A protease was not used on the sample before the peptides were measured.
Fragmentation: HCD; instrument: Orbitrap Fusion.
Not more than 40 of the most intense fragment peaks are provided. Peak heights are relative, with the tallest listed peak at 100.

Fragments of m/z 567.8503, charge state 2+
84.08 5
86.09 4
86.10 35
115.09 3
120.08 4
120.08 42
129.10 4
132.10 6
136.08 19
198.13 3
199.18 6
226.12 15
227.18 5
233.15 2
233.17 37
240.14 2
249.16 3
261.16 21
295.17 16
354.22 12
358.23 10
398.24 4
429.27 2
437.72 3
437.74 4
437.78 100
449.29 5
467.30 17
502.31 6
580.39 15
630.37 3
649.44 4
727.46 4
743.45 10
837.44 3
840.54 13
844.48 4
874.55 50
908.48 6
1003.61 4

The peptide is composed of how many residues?
Length: 9 residues.

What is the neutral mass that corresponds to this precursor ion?
Neutral mass = 2 × (m/z − 1.00728) = 1133.686 Da.

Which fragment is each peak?
* 132.10 = y1+ +L
* 295.17 = y2+ +Y
* 649.44 = y5+ +KII
* 874.55 = y7+ +PQ
* 437.78 = y7++
* 261.16 = b2+ +FL
* 727.46 = b6+
* 840.54 = b7+ +I
* 1003.61 = b8+ +Y
* 502.31 = b8++
* 429.27 = y7-NH3++
* 233.17 = a2+
* 198.13 = internal-PQ-CO
* 199.18 = internal-II-CO
* 226.12 = internal-PQ
* 227.18 = internal-II
* 354.22 = internal-PQK
* 467.30 = internal-LPQK
* 580.39 = internal-PQKII
* 743.45 = internal-PQKIIY
* 84.08 = immonium K-NH3
* 86.10 = immonium L/I
* 120.08 = immonium F
* 136.08 = immonium Y

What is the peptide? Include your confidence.
FLPQKIIYL (confidence 99%)

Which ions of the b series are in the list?
b2, b6, b7 and b8.

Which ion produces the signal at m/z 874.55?
m/z 874.55 corresponds to y7+, i.e. the last 7 residues (PQKIIYL), charge 1+.